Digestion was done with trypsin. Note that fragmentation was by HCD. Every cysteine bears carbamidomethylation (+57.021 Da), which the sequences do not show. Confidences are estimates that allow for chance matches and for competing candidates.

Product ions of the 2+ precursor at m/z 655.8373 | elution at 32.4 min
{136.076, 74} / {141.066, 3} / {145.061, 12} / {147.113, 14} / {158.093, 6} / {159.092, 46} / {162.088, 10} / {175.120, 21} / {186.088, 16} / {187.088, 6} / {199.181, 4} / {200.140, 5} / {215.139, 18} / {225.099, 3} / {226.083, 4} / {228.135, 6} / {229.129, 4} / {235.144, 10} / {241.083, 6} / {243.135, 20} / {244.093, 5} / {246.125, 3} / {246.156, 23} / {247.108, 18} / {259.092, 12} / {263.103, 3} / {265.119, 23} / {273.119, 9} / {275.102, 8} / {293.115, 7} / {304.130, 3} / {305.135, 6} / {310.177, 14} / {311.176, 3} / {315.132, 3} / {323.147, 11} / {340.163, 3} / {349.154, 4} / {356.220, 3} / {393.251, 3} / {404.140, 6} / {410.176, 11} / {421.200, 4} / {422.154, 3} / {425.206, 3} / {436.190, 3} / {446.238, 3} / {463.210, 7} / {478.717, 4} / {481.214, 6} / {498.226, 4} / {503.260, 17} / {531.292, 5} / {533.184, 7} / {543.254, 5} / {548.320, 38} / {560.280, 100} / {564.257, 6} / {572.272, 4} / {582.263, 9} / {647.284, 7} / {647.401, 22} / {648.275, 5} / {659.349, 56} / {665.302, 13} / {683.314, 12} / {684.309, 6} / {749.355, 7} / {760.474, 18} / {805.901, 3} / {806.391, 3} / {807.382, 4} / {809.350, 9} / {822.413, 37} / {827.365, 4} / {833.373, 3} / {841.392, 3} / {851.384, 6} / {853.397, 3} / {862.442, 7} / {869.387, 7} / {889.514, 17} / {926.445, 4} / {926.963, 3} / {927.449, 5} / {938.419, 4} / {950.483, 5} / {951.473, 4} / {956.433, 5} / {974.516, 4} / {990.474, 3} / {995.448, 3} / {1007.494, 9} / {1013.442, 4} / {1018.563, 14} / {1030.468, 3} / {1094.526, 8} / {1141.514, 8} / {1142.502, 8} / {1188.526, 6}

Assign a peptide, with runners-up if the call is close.
1) EYEEIVPYLR	high

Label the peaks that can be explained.
136.076 [Y immonium], 158.093 [y1-NH3], 175.120 [y1], 265.119 [a2], 275.102 [b2-H2O], 293.115 [b2], 404.140 [b3-H2O], 422.154 [b3], 531.292 [y4-NH3], 533.184 [b4-H2O], 548.320 [y4], 760.474 [y6], 889.514 [y7], 1018.563 [y8]
Likely co-fragmented peptide: NAHSATTWSGQYVGGAEAR [z=3] - 186.088 [b2], 246.156 [y2], 323.147 [b3], 410.176 [b4], 446.238 [y4], 481.214 [b5], 503.260 [y5], 560.280 [y6], 582.263 [b6], 659.349 [y7], 683.314 [b7], 822.413 [y8], 869.387 [b8], 1007.494 [y10], 1013.442 [b10], 1094.526 [y11]